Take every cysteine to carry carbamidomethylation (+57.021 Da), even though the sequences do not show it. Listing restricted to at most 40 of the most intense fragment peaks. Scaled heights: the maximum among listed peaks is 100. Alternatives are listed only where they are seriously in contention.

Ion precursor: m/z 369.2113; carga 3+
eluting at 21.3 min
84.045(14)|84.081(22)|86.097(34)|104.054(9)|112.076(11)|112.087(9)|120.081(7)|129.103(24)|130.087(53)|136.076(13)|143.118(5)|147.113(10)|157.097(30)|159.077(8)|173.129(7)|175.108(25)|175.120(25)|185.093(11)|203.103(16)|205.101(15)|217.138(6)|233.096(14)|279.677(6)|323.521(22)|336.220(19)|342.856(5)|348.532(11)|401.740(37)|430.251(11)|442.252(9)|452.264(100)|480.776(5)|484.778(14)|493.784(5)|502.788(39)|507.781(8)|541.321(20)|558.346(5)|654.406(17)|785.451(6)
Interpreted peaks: 175.120 y_1 +R | 558.346 y_4 +VQR | 279.677 y_4²⁺ | 336.220 y_5²⁺ +I | 401.740 y_6²⁺ +M | 452.264 y_7²⁺ +T | 502.788 y_8²⁺ +T | 203.103 b_2 +TT | 442.252 y_3-NH3 | 541.321 y_4-NH3 | 654.406 y_5-NH3 | 785.451 y_6-NH3 | 493.784 y_8-H2O²⁺ | 185.093 b_2-H2O | 175.108 a_2 | 205.101 internal-TM-CO | 233.096 internal-TM | 84.045 imm Q-NH3 | 86.097 imm L/I | 104.054 imm M | 112.087 imm R-NH3
Call: TTTMIVQRR [0.99]
Modified residues: none
Calculated mass: 1104.6074 Da
Precursor error: +4.3 ppm
Matched intensity: 62%
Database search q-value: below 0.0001
Residues the ladder does not order: V6-R8

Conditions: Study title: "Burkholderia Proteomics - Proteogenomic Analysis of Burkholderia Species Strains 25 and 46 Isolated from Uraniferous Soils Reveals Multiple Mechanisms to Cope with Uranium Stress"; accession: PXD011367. The sample material stems from Burkholderia sp. H5.7(2011). Sample conditions: strain: SRS-46; genome: SAMN08567954; material: cells; treatment: uranyl nitrate; dose: 1000 µM uranium; time: 1 day; medium: 4 M medium with 0.04% yeast extract. Proteins were cut into peptides with trypsin. Source instrument: Q Exactive.